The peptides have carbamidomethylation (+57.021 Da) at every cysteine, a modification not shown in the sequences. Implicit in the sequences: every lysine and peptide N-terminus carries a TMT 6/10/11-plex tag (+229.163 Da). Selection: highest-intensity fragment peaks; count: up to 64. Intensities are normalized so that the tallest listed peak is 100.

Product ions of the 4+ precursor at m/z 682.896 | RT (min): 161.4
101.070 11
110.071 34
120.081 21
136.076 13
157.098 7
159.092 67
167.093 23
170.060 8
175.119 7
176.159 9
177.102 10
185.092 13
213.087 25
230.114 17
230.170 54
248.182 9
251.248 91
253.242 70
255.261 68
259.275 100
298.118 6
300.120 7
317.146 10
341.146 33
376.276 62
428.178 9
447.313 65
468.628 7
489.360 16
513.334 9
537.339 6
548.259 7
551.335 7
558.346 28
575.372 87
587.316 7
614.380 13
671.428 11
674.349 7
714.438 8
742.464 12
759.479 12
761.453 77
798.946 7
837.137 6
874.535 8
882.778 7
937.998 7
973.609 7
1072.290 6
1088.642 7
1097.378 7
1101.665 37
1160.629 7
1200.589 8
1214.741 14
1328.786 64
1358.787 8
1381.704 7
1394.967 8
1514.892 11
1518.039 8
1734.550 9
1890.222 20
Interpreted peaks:
y_1	376.28
y_2	447.31
y_3	575.37
y_4	761.45
y_5	874.54
b_3	759.48
b_5	973.61
b_7	1101.67
b_7++	551.34
b_8	1214.74
b_9	1328.79
b_10++	714.44
b_11	1514.89
y_3-NH3	558.35
SPD internal	300.12
PDQ internal	341.15
SPDQ internal	428.18
imm. Q	101.07
imm. W	159.09
tag ion	230.17
Best hit: KGDTLGALNVSPDQLWQAK
Confidence in the match: confident, 99%
Alternatives: -
Modified residues: only the fixed ones | Backbone bonds with an ion: 12 of 18 | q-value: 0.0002 | Species: Mytilus galloprovincialis | Order taken from the database: K1-D3, T4-L5, G6-A7, P12-Q14

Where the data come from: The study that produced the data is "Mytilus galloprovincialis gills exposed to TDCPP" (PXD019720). The specimen is from Mytilus galloprovincialis. Gill proteins extracted in urea/thiourea/CHAPS, pooled (4 gills), acetone-precipitated, reduced, alkylated, trypsin-digested, TMT6plex-labelled, high-pH reversed-phase fractionated (8 fractions); nanoLC-MS/MS on an LTQ Orbitrap Elite. Conditions of this sample: run type: fraction series; material: gills; mixed conditions: control, solvent control (acetone) and TDCPP 10 µg/L at 7 and 28 days; extract: high pH reversed-phase peptide fraction; fraction: fraction 7. Protein digestion was performed with trypsin. Acquisition was done on LTQ Orbitrap Elite.